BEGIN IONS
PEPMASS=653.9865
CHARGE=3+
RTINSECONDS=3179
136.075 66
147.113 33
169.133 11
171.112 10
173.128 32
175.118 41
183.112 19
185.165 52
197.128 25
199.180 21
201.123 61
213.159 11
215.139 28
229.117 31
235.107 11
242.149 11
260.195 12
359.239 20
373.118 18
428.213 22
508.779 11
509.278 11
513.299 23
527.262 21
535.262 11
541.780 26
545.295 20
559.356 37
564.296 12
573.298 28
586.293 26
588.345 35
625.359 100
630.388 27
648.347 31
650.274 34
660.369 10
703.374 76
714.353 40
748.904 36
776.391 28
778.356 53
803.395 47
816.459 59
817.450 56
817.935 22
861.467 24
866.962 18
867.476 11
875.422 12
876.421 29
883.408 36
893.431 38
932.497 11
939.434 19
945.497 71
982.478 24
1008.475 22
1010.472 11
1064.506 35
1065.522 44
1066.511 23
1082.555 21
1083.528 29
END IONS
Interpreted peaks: y1 = 175.118, y5 = 535.262, y7 = 778.356, b4 = 527.262, b7 = 883.408, b8 = 982.478, b9 = 1083.528, b16^2 = 893.431, y6-64 = 586.293, y7-64 = 714.353, b9-18 = 1065.522, a2 = 215.139
Sequence: LEFHPC(cam)VVTVQDM(ox)AAAR
Est. probability: 0.90
Formula: C84H134N24O26S2 | Calculated monoisotopic mass: 1958.9343 Da | Mass error: +1.7 ppm | Share of listed intensity explained: 21% | Bonds covered: 7 of 16 | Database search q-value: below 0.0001 | Observed mass: 1958.938 Da | Order taken from the database: L1-H4, P5-V7, Q11-D12, M13-A16

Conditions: The sample derives from Nasonia vitripennis. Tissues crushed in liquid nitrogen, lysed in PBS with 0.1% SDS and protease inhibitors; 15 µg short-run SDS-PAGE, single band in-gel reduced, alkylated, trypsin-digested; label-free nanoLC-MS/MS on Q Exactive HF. Enzyme: trypsin. Acquisition instrument: Q Exactive HF.